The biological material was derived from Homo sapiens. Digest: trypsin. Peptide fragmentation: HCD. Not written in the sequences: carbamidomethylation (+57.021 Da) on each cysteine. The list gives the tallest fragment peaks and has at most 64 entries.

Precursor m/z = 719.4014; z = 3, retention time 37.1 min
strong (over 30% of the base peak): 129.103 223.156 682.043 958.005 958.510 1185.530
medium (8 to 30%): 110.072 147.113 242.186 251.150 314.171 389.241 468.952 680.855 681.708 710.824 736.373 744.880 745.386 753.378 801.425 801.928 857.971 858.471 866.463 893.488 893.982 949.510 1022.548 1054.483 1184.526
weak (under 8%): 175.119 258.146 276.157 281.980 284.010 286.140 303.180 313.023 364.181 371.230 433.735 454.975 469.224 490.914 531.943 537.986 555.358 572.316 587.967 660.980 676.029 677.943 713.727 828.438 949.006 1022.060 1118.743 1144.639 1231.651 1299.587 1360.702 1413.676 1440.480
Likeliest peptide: IKEALIQQ[Deamidated]SQEQKEILEK
Confidence: good, 95%
Next best: none close
Elemental formula: C94H162N24O33
Calculated mass: 2155.1736 Da
Backbone bonds with an ion: 12 of 17
Taxon: Homo sapiens
Measured neutral mass: 2155.182 Da
Order not shown by the fragments: Q10-I15
Fragment annotation: 129.10 [y1-18] | 147.11 [y1] | 242.19 [b2] | 258.15 [y2-18] | 276.16 [y2] | 314.17 [int(EAL)] | 371.23 [b3] | 389.24 [y3] | 555.36 [b5] | 680.86 [y11^2+] | 681.71 [y17^3+] | 682.04 [y17^3+ isotope] | 713.73 [prec-17^3+] | 736.37 [y12-17^2+] | 744.88 [y12^2+] | 745.39 [y12^2+ isotope] | 801.43 [y13^2+] | 801.93 [y13^2+ isotope] | 857.97 [y14^2+] | 858.47 [y14^2+ isotope] | 893.49 [y15^2+] | 893.98 [y15^2+ isotope] | 949.01 [y16-18^2+] | 949.51 [y16-17^2+] | 958.01 [y16^2+] | 958.51 [y16^2+ isotope] | 1022.06 [y17^2+] | 1144.64 [y9] | 1231.65 [y10] | 1360.70 [y11]